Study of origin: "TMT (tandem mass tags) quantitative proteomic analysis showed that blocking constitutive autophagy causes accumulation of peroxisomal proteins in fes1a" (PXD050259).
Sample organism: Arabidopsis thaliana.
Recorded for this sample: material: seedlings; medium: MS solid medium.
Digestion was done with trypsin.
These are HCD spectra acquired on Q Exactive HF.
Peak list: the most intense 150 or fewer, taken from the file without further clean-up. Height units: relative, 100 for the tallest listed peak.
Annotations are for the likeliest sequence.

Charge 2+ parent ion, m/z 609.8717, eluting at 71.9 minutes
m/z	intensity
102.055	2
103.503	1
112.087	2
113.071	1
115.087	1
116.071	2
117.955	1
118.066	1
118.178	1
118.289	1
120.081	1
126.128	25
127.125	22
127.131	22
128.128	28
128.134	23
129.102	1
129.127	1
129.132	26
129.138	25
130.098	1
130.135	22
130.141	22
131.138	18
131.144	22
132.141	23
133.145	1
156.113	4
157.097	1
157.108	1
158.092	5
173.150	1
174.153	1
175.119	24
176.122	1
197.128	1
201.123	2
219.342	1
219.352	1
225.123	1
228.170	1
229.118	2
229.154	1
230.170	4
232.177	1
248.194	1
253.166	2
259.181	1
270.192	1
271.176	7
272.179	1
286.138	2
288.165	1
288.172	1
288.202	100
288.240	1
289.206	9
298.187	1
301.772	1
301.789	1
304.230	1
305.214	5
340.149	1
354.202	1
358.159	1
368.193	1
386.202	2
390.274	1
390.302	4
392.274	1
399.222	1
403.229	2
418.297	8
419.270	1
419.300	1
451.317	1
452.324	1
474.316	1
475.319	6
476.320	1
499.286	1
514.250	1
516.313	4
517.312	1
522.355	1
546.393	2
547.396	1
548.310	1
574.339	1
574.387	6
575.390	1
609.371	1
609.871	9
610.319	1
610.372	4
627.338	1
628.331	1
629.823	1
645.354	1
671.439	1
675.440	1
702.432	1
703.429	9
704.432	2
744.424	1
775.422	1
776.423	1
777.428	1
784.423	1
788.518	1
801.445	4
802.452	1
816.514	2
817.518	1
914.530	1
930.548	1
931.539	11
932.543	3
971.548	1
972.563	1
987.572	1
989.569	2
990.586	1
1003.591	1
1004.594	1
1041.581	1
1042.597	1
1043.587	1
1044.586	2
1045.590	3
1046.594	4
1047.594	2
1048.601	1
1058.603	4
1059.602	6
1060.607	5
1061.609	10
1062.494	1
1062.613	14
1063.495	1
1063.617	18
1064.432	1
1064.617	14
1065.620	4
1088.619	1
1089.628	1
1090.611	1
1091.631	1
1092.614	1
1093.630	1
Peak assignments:
ion	m/z
y(1) +R	175.12
y(2) +L	288.20
y(3) +D	403.23
y(4) +L	516.31
y(5) +E	645.35
y(6) +V	744.42
y(7) +G	801.45
b(1) +(tmtpro)-L	418.30
b(2) +G	475.32
b(3) +V	574.39
b(4) +E	703.43
b(5) +L	816.51
b(6) +D	931.54
y(1)-H2O	157.11
y(1)-NH3	158.09
y(2)-H2O	270.19
y(2)-NH3	271.18
y(3)-NH3	386.20
y(4)-NH3	499.29
y(5)-H2O	627.34
y(5)-NH3	628.33
y(7)-NH3	784.42
a(1)	390.30
a(3)	546.39
a(5)	788.52
p++	609.87
internal GV-CO	129.10
internal GV	157.10
internal VE-CO	201.12
internal VE	229.12
internal GVE	286.14
internal ELD-H2O	340.15
internal ELD	358.16
internal GVEL	399.22
immonium E	102.06
immonium R-NH3	112.09
intact tag	305.21
tag reporter	126.13
tag reporter	127.13
tag reporter	127.13
tag reporter	128.13
tag reporter	128.13
tag reporter	129.13
tag reporter	129.13
tag reporter	129.14
tag reporter	130.14
tag reporter	130.14
tag reporter	131.14
tag reporter	131.14
tag reporter	132.14
tag reporter	133.15
y(1) 13C	176.12
y(2)-NH3 13C	272.18
y(2) 13C	289.21
b(1) 13C	419.30
b(2) 13C	476.32
y(4) 13C	517.31
a(3) 13C	547.40
b(3) 13C	575.39
p++ 13C	610.37
b(4) 13C	704.43
y(7) 13C	802.45
b(5) 13C	817.52
b(6) 13C	932.54
Best hit: (tmtpro)-LGVELDLR
Assignment confidence: 0.99
Formula: C48[13C]7H96N12[15N]2O16
Explained intensity: 79%
Backbone bonds with an ion: 7 of 7
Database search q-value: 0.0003
Protein match: Peroxiredoxin-2E, chloroplastic (PRXIIE, Q949U7)
Residues: 182-189
Protein's organism: Arabidopsis thaliana
Neutral mass: 1217.729 Da
Order not shown by the fragments: none